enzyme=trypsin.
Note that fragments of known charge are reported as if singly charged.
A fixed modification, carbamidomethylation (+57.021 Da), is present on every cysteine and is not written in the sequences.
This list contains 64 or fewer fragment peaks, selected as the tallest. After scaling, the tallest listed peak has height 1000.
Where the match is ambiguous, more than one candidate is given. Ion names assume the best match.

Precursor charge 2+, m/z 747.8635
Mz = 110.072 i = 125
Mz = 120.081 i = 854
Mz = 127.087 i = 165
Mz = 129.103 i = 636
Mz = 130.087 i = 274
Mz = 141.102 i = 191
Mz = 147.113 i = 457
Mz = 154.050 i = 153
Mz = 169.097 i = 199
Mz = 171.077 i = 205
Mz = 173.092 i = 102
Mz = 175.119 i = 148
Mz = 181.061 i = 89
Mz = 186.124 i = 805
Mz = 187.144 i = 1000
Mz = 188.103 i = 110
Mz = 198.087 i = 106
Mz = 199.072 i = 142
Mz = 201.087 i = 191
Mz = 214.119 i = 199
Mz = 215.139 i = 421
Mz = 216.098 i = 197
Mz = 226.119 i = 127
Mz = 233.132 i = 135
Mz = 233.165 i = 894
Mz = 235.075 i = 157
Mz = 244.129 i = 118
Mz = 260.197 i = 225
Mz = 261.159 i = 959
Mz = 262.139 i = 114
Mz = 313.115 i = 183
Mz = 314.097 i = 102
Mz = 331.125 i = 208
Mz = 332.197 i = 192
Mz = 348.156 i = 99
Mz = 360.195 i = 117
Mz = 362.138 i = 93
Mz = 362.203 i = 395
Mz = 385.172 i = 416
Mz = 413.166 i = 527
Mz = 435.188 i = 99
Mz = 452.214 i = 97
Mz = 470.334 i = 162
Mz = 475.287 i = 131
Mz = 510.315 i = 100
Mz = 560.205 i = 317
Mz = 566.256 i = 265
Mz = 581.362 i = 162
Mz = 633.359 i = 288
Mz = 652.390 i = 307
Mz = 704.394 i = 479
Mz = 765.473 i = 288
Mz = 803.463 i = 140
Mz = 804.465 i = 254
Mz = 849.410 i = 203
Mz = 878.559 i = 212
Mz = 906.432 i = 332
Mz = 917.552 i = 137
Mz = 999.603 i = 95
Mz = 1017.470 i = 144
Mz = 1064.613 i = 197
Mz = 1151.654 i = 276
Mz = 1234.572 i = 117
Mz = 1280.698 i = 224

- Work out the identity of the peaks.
  immonium F at 120.08, y(1)-H2O at 129.10, y(1)-NH3 at 130.09, y(1) at 147.11, a(2) at 233.17, y(2)-H2O at 244.13, b(2) at 261.16, y(2) at 262.14, b(3) at 332.20, y(3)-NH3 at 435.19, y(3) at 452.21, y(4) at 566.26, y(7) at 849.41, y(8) at 906.43, y(9)-NH3 at 1017.47, y(11) at 1234.57

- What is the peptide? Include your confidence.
  FLAEQGPSVNW[+3.9949]DK, high, 90%

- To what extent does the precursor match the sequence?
  The deviation from the calculated m/z of 747.8648 is -1.7 ppm.

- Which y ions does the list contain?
  y1, y2, y3, y4, y7, y8 and y11.